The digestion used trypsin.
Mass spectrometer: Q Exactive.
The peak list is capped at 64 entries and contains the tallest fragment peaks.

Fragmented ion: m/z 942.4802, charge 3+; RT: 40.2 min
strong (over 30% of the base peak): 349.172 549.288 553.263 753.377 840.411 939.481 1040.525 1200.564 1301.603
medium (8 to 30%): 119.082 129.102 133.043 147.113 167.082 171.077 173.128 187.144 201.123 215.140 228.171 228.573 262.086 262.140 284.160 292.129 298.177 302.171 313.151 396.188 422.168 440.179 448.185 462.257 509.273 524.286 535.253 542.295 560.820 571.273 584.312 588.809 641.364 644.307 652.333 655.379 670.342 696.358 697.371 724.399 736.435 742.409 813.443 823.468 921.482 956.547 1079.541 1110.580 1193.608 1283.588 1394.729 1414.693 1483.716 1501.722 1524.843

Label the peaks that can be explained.
y1-H2O 129.102
immonium C(cam) 133.043
y1 147.113
internal-SL-CO 173.128
internal-TL-CO 187.144
internal-SL 201.123
internal-TL 215.140
internal-VK 228.171
internal-TC[Carbamidomethyl] 262.086
y2 262.140
internal-TLS-H2O 284.160
internal-SGF 292.129
internal-PSL 298.177
internal-TLS 302.171
internal-PSQ 313.151
y3 349.172
b5-H2O 440.179
internal-C[Carbamidomethyl]TVS 448.185
y4 462.257
y5 549.288
b6-H2O 553.263
b6 571.273
b7-H2O 652.333
b7 670.342
y6 696.358
b14-H2O^2 697.371
y7 753.377
b16^2 813.443
y8 840.411
y9 939.481
y10 1040.525
b11 1110.580
b12-H2O 1193.608
y11 1200.564
y12-H2O 1283.588
y12 1301.603
b14-NH3 1394.729
y13 1414.693
y14-H2O 1483.716
y14 1501.722

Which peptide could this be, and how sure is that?
ESGPSLVKPSQTLSLTC[Carbamidomethyl]TVSGFSLSDK (firm)

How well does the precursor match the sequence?
The deviation from the calculated m/z of 942.4794 is +0.8 ppm.

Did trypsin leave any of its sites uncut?
No, none.

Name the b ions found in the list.
b6, b7, b11 and b16.

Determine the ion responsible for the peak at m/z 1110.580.
That's b11 at m/z 1110.580, in other words the first 11 residues (ESGPSLVKPSQ), charge 1+.